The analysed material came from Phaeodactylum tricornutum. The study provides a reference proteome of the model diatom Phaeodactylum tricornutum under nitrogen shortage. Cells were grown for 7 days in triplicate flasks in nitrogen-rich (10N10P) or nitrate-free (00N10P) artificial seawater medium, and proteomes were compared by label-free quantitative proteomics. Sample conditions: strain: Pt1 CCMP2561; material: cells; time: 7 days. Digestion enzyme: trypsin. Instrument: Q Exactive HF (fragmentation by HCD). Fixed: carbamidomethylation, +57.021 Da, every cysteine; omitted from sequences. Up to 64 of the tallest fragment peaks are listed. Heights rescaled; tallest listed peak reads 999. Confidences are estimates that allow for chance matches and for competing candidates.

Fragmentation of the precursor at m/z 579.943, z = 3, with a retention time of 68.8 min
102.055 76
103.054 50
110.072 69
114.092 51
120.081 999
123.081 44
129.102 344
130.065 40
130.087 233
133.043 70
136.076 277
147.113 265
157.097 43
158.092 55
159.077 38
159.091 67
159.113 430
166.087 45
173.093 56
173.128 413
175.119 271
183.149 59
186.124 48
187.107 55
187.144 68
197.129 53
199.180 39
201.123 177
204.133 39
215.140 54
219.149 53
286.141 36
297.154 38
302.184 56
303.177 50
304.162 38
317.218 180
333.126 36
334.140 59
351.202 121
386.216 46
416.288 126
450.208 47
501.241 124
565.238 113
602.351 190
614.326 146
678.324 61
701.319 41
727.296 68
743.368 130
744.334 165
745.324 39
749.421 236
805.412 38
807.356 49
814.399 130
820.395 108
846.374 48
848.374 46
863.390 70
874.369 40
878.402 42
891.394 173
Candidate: SIVDCATLAELDM[Oxidation]QR (confidence 0.99)
Modified residues: oxidation on M13; Chemical formula: C70H120N20O27S2; Explained intensity: 27%; Cleavages seen: 8 of 14; Protein: 6-phosphogluconate dehydrogenase NADP-binding domain-containing protein (PTTT1_LOCUS2294, A0A8J9X0U6); Location: 100-114; Organism: Phaeodactylum tricornutum; Precursor neutral mass: 1736.807 Da; Residues whose order the peaks leave open: S1-I2, V3-L8
Peak identities: 102.055 (Imm-E) | 133.043 (Imm-C(cam)) | 158.092 (y1-NH3) | 173.128 (a2) | 175.119 (y1) | 201.123 (b2) | 303.177 (y2) | 386.216 (y3-CH4SO) | 450.208 (y3) | 501.241 (y4-CH4SO) | 565.238 (y4) | 614.326 (y5-CH4SO) | 678.324 (y5) | 743.368 (y6-CH4SO) | 807.356 (y6) | 814.399 (y7-CH4SO) | 878.402 (y7)